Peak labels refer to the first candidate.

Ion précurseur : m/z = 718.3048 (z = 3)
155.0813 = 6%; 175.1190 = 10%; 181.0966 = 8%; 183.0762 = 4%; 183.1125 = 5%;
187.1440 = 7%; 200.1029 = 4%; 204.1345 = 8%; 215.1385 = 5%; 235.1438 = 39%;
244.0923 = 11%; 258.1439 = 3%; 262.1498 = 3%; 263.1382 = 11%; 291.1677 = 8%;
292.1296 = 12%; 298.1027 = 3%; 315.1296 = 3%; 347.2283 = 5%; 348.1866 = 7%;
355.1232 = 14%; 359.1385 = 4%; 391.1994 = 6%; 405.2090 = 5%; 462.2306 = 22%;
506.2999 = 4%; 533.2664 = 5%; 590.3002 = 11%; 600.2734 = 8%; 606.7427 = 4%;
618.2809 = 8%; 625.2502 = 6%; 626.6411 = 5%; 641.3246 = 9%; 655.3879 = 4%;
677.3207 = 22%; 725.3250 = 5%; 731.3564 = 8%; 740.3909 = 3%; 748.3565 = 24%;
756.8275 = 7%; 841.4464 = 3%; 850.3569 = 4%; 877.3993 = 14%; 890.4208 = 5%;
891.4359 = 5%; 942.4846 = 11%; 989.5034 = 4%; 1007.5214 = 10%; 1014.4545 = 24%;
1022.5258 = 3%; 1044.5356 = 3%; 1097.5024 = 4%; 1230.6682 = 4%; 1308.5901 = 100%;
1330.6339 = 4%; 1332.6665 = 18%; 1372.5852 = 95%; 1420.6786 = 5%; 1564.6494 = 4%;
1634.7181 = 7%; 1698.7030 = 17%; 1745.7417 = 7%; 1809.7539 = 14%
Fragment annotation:
m/z 204.1345: y2 +GK
m/z 291.1677: y3 +S
m/z 348.1866: y4 +G
m/z 405.2090: y5 +G
m/z 533.2664: y7 +AG
m/z 263.1382: b2 +VY
m/z 391.1994: b3 +Q
m/z 462.2306: b4 +A
m/z 877.3993: b9
m/z 1698.7030: y20-CH4SO
m/z 235.1438: a2
Interpretation: VYQAGGM[+15.9949]PGGM[+15.9949]HEASDAGGGSGK [90%]
Chemical formula: C86H133N27O34S2
Calculated mass: 2151.8950 Da
Intensity explained: 20%
Bonds covered: 9 of 22
Measured neutral mass: 2151.893 Da
Residues the ladder does not order: V1-Y2, G5-G9, G10-D16, A17-G18, G22-K23

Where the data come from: The sample was taken from Schistosoma mansoni. Conditions of this sample: material: male posterior third (back end); time: adult, 45 days after mouse infection; sex: male. Digestion enzyme: trypsin.